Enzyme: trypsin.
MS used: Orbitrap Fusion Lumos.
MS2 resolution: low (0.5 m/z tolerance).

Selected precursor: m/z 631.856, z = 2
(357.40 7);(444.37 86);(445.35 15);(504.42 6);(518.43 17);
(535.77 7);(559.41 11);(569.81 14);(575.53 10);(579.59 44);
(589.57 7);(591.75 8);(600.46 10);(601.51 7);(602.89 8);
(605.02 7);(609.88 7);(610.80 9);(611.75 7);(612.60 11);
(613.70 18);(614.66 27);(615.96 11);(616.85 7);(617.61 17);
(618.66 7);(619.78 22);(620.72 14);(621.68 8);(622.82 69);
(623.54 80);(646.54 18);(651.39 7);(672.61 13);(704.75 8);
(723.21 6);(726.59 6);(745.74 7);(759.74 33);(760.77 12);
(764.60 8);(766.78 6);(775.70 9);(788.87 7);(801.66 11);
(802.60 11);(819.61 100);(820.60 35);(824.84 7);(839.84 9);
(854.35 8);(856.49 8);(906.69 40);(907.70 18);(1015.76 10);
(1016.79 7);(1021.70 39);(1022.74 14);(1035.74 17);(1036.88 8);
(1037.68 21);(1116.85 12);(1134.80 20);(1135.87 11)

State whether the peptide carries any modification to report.
Modifications to report: none.

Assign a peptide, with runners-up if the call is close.
KIDSFLDPVTK (confidence 0.99)

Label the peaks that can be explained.
559.41  y5
672.61  y6
819.61  y7
906.69  y8
1021.70  y9
1134.80  y10
357.40  b3
1015.76  b9
1116.85  b10
444.37  b4 or y4
801.66  y7-H2O or b7-H2O
622.82  precursor-H2O++
820.60  y7 isotope
907.70  y8 isotope
1016.79  b9 isotope
1022.74  y9 isotope
1135.87  y10 isotope

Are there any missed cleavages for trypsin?
The number of missed sites is 1: after K1.

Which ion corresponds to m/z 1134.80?
The m/z 1134.80 peak is y10, meaning the last 10 residues (IDSFLDPVTK), charge 1+.

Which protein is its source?
Uncharacterized protein (SELMODRAFT_155695, D8SIX7), residues 326 to 336; it is shared, with other genes numbering 1.